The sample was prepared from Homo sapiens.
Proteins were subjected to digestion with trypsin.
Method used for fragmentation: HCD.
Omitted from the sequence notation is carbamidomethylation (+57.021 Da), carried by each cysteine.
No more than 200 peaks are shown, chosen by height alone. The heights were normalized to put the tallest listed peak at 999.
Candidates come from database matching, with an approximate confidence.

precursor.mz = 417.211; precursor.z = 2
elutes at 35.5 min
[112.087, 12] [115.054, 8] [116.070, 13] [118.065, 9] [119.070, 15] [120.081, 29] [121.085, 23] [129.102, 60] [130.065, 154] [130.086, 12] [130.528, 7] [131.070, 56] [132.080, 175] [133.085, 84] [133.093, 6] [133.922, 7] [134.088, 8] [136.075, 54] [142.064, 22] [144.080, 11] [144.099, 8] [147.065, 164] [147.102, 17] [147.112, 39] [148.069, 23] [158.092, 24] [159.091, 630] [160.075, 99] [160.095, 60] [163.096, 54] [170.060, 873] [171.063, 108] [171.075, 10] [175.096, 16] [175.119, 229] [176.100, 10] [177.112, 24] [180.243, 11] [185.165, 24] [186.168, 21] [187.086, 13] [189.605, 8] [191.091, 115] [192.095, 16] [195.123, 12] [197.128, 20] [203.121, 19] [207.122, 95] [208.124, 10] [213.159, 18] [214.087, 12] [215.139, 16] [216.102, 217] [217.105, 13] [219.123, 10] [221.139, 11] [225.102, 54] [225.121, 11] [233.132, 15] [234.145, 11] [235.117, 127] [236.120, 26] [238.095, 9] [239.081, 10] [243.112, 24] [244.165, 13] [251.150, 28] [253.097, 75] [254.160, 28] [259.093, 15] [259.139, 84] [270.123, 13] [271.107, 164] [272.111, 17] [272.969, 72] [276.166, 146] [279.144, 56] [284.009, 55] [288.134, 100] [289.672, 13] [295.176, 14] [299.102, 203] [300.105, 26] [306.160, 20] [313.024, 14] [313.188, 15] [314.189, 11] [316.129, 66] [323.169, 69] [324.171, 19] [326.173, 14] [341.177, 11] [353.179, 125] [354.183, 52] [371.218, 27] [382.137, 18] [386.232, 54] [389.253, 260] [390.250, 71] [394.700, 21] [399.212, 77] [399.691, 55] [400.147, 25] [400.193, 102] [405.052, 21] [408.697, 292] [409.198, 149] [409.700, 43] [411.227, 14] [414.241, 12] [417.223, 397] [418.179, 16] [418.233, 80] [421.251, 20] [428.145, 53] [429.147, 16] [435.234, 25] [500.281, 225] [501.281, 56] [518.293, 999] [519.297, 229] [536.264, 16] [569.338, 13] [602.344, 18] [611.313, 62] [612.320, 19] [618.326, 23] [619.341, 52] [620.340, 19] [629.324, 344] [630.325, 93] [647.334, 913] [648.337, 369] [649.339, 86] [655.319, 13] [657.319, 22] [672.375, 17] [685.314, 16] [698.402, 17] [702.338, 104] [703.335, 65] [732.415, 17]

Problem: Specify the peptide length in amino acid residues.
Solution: A total of 6 residues.

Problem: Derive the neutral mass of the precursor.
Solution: It is 832.407 Da, since (m/z − 1.00728) × 2 gives that value.

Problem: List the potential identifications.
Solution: WEELTR (prob. 0.99)

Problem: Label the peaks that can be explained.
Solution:
- y1 +R, 175.119
- y2 +T, 276.166
- y3 +L, 389.253
- y4 +E, 518.293
- y5 +E, 647.334
- b2 +WE, 316.129
- y1-NH3, 158.092
- y2-NH3, 259.139
- y4-H2O, 500.281
- y5-H2O, 629.324
- a2, 288.134
- parent-NH3++, 408.697
- int. LT-H2O, 197.128
- int. LT, 215.139
- int. EE, 259.093
- imm R-NH3, 112.087
- imm W, 159.091
- imm W iso1, 160.095
- parent-NH3++ iso1, 409.198
- parent-NH3++ iso2, 409.700
- y4-H2O iso1, 501.281
- y4 iso1, 519.297
- y5-H2O iso1, 630.325
- y5 iso1, 648.337
- y5 iso2, 649.339

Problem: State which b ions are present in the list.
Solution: b2.

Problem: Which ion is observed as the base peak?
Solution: The peak at m/z 518.293 is y4: the last 4 residues (ELTR), charge 1+.

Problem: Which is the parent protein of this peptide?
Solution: Neural cell adhesion molecule L1-like protein (CHL1, O00533), residues 659 to 664.